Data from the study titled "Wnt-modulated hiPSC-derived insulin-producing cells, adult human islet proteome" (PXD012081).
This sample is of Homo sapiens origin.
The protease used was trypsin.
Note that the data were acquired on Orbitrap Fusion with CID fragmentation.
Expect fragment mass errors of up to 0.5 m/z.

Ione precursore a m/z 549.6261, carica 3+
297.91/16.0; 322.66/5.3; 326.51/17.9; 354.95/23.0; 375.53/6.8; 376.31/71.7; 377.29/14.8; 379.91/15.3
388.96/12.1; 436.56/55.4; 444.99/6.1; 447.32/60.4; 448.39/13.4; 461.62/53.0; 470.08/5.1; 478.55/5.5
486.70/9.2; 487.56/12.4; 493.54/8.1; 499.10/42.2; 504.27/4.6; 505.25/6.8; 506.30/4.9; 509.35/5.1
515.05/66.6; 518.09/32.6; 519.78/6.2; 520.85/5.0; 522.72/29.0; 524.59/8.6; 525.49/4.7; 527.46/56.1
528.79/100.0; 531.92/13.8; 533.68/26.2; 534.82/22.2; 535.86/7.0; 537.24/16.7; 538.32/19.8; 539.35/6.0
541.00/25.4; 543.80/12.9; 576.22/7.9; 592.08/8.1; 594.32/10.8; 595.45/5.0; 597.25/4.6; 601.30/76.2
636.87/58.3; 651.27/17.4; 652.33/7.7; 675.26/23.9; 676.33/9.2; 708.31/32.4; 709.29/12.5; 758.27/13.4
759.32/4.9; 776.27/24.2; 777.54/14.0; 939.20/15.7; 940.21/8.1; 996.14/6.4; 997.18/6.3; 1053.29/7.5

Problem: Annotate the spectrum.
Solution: y1 376.31, y2 447.32, y3 594.32, y4 651.27, y5 708.31, y6++ 436.56, y7++ 486.70, b3 444.99, b5 675.26, b6 776.27, b6++ 388.96, b7 939.20, b7++ 470.08, b8++ 499.10, b9 1053.29, b9++ 527.46, b6-H2O 758.27, b6-H2O++ 379.91, b9-H2O++ 518.09, parent-H2O+++ 543.80, y1 13C 377.29, y2 13C 448.39, y3 13C 595.45, b5 13C 676.33, y5 13C 709.29, b6-H2O 13C 759.32, b7 13C 940.21

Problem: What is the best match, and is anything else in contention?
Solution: [TMT6plex]-GGTMVTYGGM[Oxidation]AK[TMT6plex] - 0.99

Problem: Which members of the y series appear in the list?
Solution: y1, y2, y3, y4, y5, y6 and y7.